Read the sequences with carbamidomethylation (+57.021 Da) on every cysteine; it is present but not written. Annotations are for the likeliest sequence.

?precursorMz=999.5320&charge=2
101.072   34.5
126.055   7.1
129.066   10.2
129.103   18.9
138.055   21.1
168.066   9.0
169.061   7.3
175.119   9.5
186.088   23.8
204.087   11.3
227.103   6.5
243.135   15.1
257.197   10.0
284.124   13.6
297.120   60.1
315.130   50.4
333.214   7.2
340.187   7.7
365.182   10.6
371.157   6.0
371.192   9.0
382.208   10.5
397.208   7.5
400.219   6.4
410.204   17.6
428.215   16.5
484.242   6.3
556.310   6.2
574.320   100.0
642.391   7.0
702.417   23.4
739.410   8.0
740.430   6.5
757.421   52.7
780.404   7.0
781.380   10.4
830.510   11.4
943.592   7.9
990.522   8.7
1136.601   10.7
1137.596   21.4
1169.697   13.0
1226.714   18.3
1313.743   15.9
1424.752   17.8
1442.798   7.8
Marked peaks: 333.214: y3; 574.320: y6; 702.417: y7; 830.510: y8; 943.592: y9; 1169.697: y11; 1226.714: y12; 1313.743: y13; 315.130: b3; 428.215: b4; 1424.752: b13; 129.103: y1-H2O; 556.310: y6-H2O; 169.061: b2-H2O; 297.120: b3-H2O; 410.204: b4-H2O; 400.219: a4; 990.522: precursor-H2O++; 186.088: internal GQ; 227.103: internal PE; 243.135: internal LE; 257.197: internal KK; 284.124: internal GPE; 340.187: internal PEL; 371.157: internal SGPE; 371.192: internal QLE; 397.208: internal GPEL; 101.072: Q immonium
Possible peptides:
#1 EGQLEQSGPELKKPGSSVK: 0.99
Modifications: none
Calculated monoisotopic mass: 1997.0429 Da
Mass error: +3.3 ppm
Cleavages seen: 10 of 18
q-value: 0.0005
Protein: Ig-like domain-containing protein (A0A3Q2HIK4)
Observed mass: 1997.049 Da
Order not shown by the fragments: E1-Q3, E5-Q6, P9-E10, P14-S16, S17-K19

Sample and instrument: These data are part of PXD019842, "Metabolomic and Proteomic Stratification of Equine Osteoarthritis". The biological source of the sample is Equus caballus. Sample conditions: material: synovial fluid; extract: native (no depletion). Cleavage enzyme: trypsin. Spectra were acquired on Q Exactive.